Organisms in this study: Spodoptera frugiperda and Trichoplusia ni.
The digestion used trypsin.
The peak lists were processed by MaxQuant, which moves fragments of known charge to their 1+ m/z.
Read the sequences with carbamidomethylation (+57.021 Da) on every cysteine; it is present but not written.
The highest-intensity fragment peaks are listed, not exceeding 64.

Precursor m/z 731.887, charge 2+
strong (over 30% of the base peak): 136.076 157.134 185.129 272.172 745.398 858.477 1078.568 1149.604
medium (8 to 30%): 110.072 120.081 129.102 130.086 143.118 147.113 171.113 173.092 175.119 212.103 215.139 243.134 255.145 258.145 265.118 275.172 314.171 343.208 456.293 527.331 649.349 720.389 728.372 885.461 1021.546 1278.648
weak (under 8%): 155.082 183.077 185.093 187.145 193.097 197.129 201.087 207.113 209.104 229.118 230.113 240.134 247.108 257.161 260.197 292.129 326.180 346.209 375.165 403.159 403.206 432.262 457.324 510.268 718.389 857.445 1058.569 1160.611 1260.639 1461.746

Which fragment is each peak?
* 175.12 = y1
* 272.17 = y2
* 343.21 = y3
* 456.29 = y4
* 527.33 = y5
* 745.40 = y6
* 858.48 = y7
* 1021.55 = y8
* 1078.57 = y9
* 1149.60 = y10
* 1278.65 = y11
* 185.13 = b2
* 314.17 = b3
* 255.15 = y2-NH3
* 326.18 = y3-NH3
* 728.37 = y6-NH3
* 1260.64 = y11-H2O
* 157.13 = a2
* 173.09 = internal EA-CO
* 183.08 = internal EA-H2O
* 201.09 = internal EA
* 215.14 = internal LE-CO
* 243.13 = internal LE
* 292.13 = internal AGY
* 136.08 = immonium Y

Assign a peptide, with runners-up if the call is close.
ALEAGYLW(diox)ALAPR
Probability: 90%